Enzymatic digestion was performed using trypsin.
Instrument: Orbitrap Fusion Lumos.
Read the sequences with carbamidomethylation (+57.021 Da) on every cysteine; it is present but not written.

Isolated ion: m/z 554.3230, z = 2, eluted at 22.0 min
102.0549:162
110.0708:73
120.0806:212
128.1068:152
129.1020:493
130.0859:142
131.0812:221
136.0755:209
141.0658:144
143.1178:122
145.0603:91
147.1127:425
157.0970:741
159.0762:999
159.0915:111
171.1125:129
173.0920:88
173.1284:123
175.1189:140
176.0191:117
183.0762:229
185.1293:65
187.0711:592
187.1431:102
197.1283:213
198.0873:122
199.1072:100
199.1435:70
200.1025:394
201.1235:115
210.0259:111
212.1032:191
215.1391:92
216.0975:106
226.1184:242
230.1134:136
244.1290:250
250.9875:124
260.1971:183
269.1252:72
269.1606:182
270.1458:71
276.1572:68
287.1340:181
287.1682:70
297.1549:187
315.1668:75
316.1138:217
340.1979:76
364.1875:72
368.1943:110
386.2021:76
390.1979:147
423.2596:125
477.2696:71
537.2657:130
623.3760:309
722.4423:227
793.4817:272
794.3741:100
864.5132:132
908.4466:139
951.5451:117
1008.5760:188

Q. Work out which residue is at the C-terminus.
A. The residue is lysine (K).

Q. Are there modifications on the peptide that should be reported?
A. Nope.

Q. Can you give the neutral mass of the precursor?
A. Multiplying (m/z − 1.00728) by 2 gives a neutral mass of 1106.631 Da.

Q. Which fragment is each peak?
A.
y1	147.1127
y2	260.1971
y3	423.2596
y5	623.3760
y6	722.4423
y7	793.4817
y8	864.5132
y9	951.5451
y10	1008.5760
b2	157.0970
b3	244.1290
b4	315.1668
b5	386.2021
y1-NH3	130.0859
b3-H2O	226.1184
b4-H2O	297.1549
b5-H2O	368.1943
a2	129.1020
GSA-H2O internal	198.0873
SAA-H2O internal	212.1032
GSA internal	216.0975
SAA internal	230.1134
GSAA internal	287.1340
SLY internal	364.1875
SLYL internal	477.2696
Imm-Y	136.0755

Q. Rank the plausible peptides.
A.
* VGSAAVSLYLK - 99%

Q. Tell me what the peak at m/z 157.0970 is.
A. The ion at m/z 157.0970 is b2, corresponding to the first 2 residues (VG), charge 1+.

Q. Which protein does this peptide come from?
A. Nuclear pore membrane glycoprotein 210 (nup210.L, A0A8J0U374), residues 1731 to 1741 (shared; other genes: 2).

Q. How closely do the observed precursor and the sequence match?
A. Theoretical m/z = 554.3241, thus error = -1.9 ppm.

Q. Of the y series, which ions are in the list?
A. y1, y2, y3, y5, y6, y7, y8, y9 and y10.